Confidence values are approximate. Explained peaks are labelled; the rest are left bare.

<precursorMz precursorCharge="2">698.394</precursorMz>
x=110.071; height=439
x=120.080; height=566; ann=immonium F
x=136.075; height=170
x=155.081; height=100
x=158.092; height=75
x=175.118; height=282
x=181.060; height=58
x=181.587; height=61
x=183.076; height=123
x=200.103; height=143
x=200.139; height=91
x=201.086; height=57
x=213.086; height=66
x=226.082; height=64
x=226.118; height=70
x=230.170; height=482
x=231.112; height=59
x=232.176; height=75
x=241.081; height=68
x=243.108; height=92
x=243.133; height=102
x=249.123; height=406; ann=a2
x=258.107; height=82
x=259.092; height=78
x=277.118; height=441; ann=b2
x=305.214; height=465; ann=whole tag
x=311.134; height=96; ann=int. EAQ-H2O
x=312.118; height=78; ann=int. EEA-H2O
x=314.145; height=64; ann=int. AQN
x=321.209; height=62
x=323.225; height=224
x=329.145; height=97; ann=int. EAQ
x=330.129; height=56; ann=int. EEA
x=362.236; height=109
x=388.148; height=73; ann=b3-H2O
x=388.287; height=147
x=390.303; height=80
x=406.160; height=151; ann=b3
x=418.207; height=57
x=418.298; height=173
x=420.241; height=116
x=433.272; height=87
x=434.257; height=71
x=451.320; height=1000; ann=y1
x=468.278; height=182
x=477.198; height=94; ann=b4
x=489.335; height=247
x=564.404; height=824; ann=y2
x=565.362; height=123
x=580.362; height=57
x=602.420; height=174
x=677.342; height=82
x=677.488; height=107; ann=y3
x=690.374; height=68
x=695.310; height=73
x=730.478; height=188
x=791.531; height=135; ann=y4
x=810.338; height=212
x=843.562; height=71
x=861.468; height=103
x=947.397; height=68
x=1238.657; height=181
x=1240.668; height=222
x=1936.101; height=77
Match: FEEAQNILK(tmtpro) (99%)
Modified residues: a TMTpro tag on K9
Elemental formula: C57[13C]7H103N13[15N]2O19
Monoisotopic mass: 1394.7730 Da
Matched intensity: 43%
From protein: E3 SUMO-protein ligase RanBP2 (Ranbp2, Q9ERU9)
Location: 1292-1300
Observed mass: 1394.773 Da
Residues whose order the peaks leave open: F1-E2

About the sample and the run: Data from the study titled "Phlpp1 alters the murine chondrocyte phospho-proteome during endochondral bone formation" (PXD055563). The sample was taken from Mus musculus. Recorded for this sample: material: chondrocytes; extract: total protein (unenriched); fraction: 06. Proteolysis: trypsin. Measurements were performed with Orbitrap Fusion Lumos as the instrument.